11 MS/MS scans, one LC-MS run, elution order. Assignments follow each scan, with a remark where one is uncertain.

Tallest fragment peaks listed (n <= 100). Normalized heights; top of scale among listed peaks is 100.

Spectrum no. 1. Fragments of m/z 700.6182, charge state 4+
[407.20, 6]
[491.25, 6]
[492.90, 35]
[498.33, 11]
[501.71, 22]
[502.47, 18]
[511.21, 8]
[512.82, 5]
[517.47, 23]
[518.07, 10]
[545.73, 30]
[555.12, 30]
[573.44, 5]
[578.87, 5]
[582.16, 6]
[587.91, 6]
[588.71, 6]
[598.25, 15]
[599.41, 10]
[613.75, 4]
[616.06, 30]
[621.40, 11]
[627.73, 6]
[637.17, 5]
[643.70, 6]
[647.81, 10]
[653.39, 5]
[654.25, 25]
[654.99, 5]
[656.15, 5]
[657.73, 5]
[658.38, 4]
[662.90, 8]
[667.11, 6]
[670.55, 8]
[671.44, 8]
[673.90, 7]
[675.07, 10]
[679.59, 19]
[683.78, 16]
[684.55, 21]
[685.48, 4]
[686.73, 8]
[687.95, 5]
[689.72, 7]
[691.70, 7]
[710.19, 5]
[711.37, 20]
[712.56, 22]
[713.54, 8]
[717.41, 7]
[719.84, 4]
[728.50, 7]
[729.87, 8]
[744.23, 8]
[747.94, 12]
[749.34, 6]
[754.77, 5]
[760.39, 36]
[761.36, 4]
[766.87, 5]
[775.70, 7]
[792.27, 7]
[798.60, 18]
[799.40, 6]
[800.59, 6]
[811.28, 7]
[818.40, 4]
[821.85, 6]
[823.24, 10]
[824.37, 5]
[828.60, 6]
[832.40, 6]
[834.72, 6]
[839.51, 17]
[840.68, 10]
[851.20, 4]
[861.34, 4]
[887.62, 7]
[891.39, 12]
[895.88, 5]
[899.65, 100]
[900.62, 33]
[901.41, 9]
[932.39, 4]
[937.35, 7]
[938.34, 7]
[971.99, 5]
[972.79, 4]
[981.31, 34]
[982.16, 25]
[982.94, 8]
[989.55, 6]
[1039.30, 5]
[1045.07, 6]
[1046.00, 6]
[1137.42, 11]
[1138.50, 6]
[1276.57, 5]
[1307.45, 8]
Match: (cam)-RGILTLKYPIEHGIITNWDDMEK
Probability: 60%
Matched peaks: 407.20 (y3); 501.71 (b8 2+); 598.25 (b5); 637.17 (y5); 671.44 (b11 2+); 711.37 (b6); 729.87 (y12 2+); 760.39 (b19 3+); 798.60 (b20 3+); 823.24 (y6); 824.37 (y6 13C); 839.51 (b7); 840.68 (b7 13C); 899.65 (y15 2+); 937.35 (y7); 981.31 (y16 2+); 1045.07 (y17 2+)

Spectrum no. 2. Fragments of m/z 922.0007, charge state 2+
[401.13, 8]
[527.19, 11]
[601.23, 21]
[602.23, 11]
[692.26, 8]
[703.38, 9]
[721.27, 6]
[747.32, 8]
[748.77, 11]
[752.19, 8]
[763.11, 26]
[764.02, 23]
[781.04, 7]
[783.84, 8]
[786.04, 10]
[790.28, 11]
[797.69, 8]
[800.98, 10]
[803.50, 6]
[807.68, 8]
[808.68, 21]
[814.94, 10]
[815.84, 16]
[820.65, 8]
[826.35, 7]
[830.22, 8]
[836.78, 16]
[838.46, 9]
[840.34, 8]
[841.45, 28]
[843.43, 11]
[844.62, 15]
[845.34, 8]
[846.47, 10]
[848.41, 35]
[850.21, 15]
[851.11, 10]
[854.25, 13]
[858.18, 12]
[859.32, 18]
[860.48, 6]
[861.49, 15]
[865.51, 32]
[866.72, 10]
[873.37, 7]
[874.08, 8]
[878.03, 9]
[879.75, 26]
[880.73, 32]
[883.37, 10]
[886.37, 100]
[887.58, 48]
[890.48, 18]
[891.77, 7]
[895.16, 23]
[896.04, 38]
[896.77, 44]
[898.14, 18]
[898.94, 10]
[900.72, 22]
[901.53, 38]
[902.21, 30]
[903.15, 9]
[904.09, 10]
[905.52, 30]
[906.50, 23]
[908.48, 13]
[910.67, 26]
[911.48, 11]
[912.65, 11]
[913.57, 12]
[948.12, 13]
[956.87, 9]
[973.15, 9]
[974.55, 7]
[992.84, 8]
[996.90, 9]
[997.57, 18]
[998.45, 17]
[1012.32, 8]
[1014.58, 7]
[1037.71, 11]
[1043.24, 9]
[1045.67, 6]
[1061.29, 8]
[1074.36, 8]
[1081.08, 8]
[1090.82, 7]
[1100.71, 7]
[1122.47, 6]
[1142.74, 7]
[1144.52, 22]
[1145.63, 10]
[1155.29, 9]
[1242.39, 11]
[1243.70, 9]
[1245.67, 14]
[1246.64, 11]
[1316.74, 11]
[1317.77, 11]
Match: LLGN(deam)QATFSPIVTVEPR
Probability: 35%
Competing matches: LLGNQ(deam)ATFSPIVTVEPR [30%]
Matched peaks under the best match: 401.13 (y3); 527.19 (b5); 601.23 (y5); 602.23 (y5 13C); 846.47 (b8); 865.51 (y16 2+); 910.67 (y8); 911.48 (y8 13C); 997.57 (y9); 1144.52 (y10); 1145.63 (y10 13C); 1245.67 (y11); 1246.64 (y11 13C); 1316.74 (y12); 1317.77 (y12 13C)

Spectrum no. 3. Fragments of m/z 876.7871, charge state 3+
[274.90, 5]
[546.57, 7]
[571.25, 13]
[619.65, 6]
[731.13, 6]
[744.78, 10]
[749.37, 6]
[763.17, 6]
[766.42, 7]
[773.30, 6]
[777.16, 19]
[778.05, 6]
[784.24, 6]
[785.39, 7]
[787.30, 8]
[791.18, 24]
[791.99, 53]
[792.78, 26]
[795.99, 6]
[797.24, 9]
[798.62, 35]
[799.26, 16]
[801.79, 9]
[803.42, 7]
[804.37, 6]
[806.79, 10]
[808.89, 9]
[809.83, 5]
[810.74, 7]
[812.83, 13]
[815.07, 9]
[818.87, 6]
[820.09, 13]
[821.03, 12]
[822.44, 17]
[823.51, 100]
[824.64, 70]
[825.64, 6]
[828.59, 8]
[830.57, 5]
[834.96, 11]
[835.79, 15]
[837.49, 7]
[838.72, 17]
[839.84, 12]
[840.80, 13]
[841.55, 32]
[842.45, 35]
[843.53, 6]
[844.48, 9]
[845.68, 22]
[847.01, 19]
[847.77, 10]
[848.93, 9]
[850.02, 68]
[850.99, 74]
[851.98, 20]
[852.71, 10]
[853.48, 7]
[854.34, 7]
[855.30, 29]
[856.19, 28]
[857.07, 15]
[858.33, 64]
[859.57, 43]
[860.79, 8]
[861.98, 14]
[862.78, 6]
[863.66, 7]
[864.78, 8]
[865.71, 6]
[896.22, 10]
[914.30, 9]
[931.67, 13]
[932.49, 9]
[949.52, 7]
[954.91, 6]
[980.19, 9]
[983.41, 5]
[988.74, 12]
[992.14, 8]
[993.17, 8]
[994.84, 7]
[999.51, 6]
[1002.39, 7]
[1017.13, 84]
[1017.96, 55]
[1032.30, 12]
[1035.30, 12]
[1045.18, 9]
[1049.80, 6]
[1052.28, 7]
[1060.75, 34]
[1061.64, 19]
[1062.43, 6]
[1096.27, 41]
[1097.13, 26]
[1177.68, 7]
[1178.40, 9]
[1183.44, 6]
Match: (cam)-C(cam)GYAGSNFPEHIFPALVGRPIIR
Probability: 30%
Matched peaks: 749.37 (b7-H2O); 844.48 (b15-H2O 2+); 858.33 (y15 2+); 914.30 (b8); 931.67 (y16 2+); 988.74 (y17 2+); 994.84 (y9); 1032.30 (y18 2+); 1060.75 (y19 2+); 1096.27 (y20 2+); 1177.68 (y21 2+)

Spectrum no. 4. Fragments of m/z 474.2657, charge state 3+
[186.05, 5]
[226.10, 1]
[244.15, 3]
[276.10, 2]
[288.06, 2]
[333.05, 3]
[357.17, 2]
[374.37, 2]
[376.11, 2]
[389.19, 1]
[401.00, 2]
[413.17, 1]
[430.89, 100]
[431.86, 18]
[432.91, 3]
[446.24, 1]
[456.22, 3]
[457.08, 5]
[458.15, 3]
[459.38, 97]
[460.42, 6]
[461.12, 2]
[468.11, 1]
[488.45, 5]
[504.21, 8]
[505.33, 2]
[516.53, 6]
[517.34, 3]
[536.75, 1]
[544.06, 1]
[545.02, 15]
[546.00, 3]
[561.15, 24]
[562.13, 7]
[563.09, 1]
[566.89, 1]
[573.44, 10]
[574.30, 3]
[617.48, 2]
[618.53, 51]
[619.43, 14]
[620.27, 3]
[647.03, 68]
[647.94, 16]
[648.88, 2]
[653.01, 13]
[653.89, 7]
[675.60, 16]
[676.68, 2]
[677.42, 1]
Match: (cam)-AGFLDLKDFLPK
Probability: 65%
Matched peaks: 186.05 (b2); 244.15 (y2); 333.05 (b3); 430.89 (y7 2+); 459.38 (b8 2+); 504.21 (y4); 505.33 (y4 13C); 545.02 (y9 2+); 561.15 (b5); 562.13 (b5 13C); 618.53 (y10 2+); 647.03 (y11 2+)

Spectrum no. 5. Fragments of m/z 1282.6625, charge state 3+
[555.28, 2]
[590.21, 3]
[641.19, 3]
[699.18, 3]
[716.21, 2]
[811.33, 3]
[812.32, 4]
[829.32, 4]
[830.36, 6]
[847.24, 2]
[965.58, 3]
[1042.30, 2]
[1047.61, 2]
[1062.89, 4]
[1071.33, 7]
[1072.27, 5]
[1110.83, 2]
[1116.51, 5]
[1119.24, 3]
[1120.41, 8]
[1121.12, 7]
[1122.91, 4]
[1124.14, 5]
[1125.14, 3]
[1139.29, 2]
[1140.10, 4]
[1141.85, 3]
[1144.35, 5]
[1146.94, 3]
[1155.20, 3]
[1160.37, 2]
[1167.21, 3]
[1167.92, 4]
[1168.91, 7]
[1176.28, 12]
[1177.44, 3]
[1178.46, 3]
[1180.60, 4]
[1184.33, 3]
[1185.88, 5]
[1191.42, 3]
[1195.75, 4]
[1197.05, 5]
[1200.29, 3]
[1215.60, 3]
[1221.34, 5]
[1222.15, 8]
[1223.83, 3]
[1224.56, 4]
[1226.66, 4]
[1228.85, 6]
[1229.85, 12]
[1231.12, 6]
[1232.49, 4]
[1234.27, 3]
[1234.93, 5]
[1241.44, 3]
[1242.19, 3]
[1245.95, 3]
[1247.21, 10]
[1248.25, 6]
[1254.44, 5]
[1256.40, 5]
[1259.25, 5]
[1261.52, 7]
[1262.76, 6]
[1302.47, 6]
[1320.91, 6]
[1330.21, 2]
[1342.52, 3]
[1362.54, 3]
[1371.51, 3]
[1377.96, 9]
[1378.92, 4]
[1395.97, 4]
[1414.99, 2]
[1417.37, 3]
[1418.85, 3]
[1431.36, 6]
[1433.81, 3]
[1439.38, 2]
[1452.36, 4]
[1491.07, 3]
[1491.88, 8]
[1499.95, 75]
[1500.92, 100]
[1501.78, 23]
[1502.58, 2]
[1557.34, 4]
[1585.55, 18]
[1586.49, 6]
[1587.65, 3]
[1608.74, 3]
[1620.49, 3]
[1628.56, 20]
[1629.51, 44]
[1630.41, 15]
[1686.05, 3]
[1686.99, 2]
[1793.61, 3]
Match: C(cam)TNTISGIPFNSISLVNVYRPGVHC(cam)ADVEVIATLK at M+1
Probability: 65%
Competing matches: C(cam)TNTISGIPFNSISLVN(deam)VYRPGVHC(cam)ADVEVIATLK [15%]
Matched peaks under the best match: 590.21 (b5); 1320.91 (y24 2+); 1377.96 (y25 2+); 1499.95 (y27 2+); 1608.74 (y15); 1628.56 (y30 2+)

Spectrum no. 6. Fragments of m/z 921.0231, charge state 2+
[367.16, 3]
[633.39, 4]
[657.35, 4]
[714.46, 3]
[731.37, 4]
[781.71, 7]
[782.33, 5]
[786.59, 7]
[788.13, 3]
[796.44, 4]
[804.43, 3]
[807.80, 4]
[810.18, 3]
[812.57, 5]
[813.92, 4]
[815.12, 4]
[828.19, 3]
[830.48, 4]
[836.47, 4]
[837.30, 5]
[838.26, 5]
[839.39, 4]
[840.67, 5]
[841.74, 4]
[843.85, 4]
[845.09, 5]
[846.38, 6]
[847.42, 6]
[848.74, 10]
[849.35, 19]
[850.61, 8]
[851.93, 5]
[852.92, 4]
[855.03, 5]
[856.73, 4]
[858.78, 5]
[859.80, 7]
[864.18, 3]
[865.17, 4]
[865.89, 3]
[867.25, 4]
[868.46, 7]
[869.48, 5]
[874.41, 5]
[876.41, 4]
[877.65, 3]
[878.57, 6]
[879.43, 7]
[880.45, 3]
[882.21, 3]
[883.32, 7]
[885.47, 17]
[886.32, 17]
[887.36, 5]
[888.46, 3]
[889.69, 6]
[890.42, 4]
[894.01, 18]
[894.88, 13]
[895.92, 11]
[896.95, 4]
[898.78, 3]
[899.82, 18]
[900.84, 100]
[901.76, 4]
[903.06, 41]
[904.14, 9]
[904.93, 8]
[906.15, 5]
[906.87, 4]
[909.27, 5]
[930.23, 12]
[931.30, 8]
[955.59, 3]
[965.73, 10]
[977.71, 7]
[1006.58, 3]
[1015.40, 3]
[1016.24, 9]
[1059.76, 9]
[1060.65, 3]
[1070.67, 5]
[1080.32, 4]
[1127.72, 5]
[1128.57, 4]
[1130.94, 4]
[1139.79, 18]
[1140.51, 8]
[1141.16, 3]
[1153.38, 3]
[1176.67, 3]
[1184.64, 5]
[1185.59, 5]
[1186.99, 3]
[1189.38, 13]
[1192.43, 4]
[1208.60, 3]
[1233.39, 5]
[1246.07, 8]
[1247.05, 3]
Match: unassigned

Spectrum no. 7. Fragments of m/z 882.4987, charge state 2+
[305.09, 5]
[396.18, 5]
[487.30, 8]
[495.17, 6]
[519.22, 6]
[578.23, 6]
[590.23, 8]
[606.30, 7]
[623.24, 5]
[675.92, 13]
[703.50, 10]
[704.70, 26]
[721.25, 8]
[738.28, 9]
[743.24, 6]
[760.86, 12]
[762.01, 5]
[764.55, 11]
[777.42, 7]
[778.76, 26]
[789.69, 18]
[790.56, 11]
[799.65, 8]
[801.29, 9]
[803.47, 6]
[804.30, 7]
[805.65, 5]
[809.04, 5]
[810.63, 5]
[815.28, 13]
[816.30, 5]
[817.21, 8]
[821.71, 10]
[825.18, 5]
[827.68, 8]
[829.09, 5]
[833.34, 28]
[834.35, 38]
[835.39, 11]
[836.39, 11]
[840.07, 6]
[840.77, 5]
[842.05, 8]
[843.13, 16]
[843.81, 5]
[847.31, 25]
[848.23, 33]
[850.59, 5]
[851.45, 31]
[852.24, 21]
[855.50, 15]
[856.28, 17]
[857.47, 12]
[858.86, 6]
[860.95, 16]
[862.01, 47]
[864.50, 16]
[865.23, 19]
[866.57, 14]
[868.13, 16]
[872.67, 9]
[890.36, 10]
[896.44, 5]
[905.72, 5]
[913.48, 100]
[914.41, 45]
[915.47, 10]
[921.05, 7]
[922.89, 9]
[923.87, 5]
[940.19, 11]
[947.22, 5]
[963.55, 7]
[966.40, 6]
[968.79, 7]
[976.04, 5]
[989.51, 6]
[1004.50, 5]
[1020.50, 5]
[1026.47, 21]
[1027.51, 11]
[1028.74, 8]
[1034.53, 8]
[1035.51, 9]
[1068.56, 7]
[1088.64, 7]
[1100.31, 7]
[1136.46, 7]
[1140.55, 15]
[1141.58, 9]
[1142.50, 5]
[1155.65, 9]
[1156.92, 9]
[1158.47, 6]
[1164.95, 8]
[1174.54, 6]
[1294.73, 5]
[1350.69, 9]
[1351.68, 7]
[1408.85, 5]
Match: EGGLGPLNIPLLAD(cam)VTK
Probability: 65%
Competing matches: EGGLGPLNIPLLADVTK(cam) [5%]
Matched peaks under the best match: 396.18 (b5-H2O); 519.22 (y4); 590.23 (y5); 606.30 (b7-H2O); 675.92 (y12 2+); 703.50 (y6); 721.25 (b8-NH3); 738.28 (b8); 760.86 (y14 2+); 789.69 (y15 2+); 833.34 (b9-H2O); 834.35 (b9-NH3); 835.39 (b9-NH3 13C); 851.45 (b9); 896.44 (y8-NH3); 913.48 (y8); 914.41 (y8 13C); 1026.47 (y9); 1027.51 (y9 13C); 1140.55 (y10); 1141.58 (y10 13C); 1174.54 (b12); 1350.69 (y12); 1351.68 (y12 13C)

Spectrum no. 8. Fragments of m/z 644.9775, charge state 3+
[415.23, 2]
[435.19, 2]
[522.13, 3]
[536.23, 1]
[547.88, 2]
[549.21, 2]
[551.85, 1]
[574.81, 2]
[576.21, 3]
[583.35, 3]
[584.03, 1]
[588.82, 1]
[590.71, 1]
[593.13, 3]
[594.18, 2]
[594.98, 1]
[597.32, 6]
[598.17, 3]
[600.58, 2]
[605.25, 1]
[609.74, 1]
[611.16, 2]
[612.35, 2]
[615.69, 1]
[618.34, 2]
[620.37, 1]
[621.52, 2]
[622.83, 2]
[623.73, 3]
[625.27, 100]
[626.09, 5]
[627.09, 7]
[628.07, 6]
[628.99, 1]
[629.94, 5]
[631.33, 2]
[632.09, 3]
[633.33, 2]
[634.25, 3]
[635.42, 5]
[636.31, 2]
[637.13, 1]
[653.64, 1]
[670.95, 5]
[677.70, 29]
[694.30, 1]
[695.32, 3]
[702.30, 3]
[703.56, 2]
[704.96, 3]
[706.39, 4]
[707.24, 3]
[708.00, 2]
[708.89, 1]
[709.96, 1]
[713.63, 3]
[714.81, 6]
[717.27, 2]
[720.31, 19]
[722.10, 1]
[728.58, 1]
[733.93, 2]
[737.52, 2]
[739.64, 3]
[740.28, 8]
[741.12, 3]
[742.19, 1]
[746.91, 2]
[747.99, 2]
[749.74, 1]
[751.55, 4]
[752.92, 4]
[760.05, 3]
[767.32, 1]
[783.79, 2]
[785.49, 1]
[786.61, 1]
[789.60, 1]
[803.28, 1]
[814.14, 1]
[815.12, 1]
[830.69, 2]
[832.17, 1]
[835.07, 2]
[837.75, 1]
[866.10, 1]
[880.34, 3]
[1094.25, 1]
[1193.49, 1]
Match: (cam)-FGVEQDVDM(ox)VFASFIR
Probability: 35%
Matched peaks: 522.13 (y4); 576.21 (y5-NH3); 593.13 (y5); 594.18 (y5 13C); 597.32 (b10 2+); 618.34 (b5); 706.39 (b12 2+); 740.28 (y6); 741.12 (y6 13C)

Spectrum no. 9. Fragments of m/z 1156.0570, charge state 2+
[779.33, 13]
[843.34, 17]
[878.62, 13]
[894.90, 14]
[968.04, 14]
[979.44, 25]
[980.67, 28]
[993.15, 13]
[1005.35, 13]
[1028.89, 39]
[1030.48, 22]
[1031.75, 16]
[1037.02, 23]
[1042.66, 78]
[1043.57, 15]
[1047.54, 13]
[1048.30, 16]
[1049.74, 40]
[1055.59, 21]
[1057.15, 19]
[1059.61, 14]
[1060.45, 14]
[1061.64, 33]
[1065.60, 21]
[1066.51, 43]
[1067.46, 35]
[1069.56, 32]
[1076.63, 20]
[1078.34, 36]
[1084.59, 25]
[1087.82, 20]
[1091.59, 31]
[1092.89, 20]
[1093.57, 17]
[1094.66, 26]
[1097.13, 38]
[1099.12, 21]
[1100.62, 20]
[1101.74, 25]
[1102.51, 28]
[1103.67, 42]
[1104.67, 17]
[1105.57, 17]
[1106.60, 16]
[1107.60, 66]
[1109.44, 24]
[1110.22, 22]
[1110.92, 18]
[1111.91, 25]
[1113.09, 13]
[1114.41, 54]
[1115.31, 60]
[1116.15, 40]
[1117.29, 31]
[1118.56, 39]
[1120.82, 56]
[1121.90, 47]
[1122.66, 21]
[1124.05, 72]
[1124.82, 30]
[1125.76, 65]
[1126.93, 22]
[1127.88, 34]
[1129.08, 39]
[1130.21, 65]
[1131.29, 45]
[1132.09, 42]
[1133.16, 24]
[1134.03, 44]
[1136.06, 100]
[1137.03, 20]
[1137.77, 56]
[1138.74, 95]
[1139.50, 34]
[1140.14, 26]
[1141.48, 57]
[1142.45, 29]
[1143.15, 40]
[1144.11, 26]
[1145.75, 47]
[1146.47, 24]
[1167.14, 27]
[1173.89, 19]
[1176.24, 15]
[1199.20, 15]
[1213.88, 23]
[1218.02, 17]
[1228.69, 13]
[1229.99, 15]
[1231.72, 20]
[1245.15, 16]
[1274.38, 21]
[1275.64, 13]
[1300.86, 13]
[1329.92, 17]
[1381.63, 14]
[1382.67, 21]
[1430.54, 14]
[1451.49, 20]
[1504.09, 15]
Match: VC(cam)SIDLEIDSLSSLLDDM(cam)TK
Probability: 15%
Competing matches: VC(cam)SIDLEIDSLSSLLD(cam)DMTK [10%]; VC(cam)SIDLEIDSLSSLLDD(cam)MTK [10%]
Matched peaks under the best match: 779.33 (y6); 979.44 (y8); 1066.51 (y9); 1067.46 (y9 13C); 1381.63 (y12)

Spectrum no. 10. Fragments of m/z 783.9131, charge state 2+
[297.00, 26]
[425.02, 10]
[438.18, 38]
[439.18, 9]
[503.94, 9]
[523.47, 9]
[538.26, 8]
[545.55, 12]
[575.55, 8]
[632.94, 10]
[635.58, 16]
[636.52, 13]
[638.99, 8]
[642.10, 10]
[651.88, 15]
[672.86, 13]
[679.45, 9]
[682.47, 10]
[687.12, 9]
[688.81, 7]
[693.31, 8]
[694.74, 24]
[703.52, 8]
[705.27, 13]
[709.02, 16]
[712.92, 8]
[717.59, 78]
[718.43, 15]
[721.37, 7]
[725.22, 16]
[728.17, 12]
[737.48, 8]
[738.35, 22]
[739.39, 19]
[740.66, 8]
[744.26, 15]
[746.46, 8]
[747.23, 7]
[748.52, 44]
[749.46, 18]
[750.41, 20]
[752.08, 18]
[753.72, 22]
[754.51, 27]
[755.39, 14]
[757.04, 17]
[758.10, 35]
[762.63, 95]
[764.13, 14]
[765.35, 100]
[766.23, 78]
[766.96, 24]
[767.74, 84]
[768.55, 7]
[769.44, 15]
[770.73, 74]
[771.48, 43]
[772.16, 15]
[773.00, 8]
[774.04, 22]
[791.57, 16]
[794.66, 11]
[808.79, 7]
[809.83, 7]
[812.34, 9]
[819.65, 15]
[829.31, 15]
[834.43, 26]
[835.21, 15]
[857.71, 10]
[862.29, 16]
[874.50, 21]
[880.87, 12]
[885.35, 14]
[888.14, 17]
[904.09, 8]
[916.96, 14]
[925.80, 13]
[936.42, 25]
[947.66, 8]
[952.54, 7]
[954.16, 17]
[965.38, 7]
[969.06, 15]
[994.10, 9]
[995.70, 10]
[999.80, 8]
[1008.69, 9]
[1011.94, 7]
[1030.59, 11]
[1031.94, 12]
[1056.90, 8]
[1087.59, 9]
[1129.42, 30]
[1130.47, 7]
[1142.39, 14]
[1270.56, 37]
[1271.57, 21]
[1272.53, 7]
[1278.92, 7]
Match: (cam)-LGPIPFFSLLQYD
Probability: 40%
Matched peaks: 297.00 (y2); 425.02 (y3); 438.18 (b4); 439.18 (b4 13C); 538.26 (y4); 682.47 (b6); 721.37 (y6-NH3); 738.35 (y6); 829.31 (b7); 885.35 (y7); 1129.42 (y9); 1130.47 (y9 13C); 1142.39 (b10); 1270.56 (b11); 1271.57 (b11 13C)

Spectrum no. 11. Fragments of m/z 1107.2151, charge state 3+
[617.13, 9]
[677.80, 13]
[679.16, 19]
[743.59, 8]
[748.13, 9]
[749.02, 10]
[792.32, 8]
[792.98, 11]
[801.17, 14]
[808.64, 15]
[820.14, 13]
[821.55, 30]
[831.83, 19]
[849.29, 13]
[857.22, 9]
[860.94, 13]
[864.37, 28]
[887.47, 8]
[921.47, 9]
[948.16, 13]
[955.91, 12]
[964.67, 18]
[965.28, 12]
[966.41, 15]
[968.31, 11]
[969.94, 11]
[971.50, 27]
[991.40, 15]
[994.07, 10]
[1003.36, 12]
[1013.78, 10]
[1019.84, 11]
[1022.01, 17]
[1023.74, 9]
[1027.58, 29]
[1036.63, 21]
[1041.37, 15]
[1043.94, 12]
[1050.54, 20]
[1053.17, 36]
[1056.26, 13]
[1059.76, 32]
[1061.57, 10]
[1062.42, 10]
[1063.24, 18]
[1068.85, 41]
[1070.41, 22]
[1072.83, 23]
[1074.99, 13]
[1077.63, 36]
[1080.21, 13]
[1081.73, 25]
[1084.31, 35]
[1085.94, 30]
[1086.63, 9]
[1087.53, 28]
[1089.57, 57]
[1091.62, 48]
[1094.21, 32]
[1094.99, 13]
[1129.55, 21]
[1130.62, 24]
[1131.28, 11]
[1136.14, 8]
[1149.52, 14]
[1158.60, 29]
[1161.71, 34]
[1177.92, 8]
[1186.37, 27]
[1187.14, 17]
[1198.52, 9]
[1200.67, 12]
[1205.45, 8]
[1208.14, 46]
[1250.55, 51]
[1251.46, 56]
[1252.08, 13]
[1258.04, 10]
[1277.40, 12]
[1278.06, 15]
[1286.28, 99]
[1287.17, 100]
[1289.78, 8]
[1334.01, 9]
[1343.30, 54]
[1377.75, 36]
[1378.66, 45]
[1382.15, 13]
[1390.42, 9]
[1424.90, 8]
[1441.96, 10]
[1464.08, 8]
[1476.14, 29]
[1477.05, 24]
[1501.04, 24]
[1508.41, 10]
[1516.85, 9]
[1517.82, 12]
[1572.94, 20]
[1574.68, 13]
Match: TAFDEAIAELDTLSEESYKDSTLIM(ox)QLLR at M+1
Probability: 80%
Competing matches: TAFDEAIAELDTLSEESYKDSTLIM(ox)Q(deam)LLR [5%]
Matched peaks under the best match: 857.22 (y14 2+); 921.47 (y15 2+); 965.28 (y16 2+); 1061.57 (b10); 1129.55 (y19 2+); 1158.60 (b21 2+ or b11-H2O); 1186.37 (y20 2+); 1205.45 (y10); 1250.55 (y21 2+); 1286.28 (y22 2+); 1378.66 (y24 2+); 1572.94 (b28 2+)

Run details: Peptides were generated by digestion with trypsin. Fragmentation technique: CID. Fragment tolerance: 0.5 m/z.